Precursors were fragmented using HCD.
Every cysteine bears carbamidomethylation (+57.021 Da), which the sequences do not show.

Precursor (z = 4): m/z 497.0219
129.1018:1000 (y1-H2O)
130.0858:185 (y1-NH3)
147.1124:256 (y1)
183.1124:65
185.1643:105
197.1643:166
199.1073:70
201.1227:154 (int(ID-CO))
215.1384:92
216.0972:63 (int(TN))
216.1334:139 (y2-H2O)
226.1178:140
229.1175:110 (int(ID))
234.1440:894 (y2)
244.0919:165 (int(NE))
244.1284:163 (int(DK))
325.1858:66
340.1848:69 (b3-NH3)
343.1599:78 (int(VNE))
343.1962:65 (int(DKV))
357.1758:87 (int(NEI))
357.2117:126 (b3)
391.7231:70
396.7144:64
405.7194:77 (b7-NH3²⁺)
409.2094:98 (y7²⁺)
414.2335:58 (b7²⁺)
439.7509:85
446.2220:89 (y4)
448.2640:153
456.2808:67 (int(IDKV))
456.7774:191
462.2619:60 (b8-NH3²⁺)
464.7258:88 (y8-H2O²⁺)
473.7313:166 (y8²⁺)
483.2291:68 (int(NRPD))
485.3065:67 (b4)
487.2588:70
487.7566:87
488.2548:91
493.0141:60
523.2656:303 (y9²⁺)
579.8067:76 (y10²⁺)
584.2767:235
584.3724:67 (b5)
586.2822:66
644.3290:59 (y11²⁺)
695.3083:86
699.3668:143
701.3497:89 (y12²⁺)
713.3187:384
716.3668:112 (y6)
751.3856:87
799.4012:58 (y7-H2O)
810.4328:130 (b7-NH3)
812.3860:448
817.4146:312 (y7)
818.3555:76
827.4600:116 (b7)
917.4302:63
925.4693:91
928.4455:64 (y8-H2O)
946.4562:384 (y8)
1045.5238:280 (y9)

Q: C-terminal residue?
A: K, lysine.

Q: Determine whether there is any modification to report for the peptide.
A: No, nothing to report.

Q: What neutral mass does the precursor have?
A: 1984.058 Da, where the mass equals 4 times (m/z − 1.00728).

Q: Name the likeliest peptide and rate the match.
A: KIDKVNEIVETNRPDSK - 0.99

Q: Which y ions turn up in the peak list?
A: y1, y2, y4, y6, y7, y8, y9, y10, y11 and y12.

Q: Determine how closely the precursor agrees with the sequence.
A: m/z (calc) = 497.0220; error = -0.2 ppm.

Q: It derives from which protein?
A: 26S proteasome non-ATPase regulatory subunit 6 (PSMD6, Q15008), residues 346 to 362.